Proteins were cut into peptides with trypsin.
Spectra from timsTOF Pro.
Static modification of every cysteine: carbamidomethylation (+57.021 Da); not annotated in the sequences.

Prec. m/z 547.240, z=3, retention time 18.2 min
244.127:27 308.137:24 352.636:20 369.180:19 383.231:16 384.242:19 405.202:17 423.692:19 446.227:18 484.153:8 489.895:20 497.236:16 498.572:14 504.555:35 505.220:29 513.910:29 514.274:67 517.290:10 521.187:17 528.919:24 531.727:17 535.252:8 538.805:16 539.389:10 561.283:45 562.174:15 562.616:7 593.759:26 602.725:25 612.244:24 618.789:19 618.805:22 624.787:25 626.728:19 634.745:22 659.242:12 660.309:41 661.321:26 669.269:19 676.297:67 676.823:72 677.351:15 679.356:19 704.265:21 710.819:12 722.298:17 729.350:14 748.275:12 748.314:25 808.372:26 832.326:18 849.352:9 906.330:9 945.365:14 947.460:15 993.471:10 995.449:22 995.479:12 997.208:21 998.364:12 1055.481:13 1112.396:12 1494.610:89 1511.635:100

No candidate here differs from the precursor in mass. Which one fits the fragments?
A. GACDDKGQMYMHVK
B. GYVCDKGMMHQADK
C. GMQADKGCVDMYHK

Option A. Looking at matched b and y ions, we get 12 for A, 0 for B and 2 for C.

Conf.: 99%
Fragment matches: 352.636 -> b7^2, 497.236 -> y8^2, 504.555 -> y12^3, 514.274 -> y4, 561.283 -> y9^2, 618.789 -> y10^2, 660.309 -> y5-NH3, 676.297 -> y11^2, 677.351 -> y5, 704.265 -> b7, 808.372 -> y6, 832.326 -> b8, 945.365 -> b9-H2O, 993.471 -> y8, 1494.610 -> y12-NH3, 1511.635 -> y12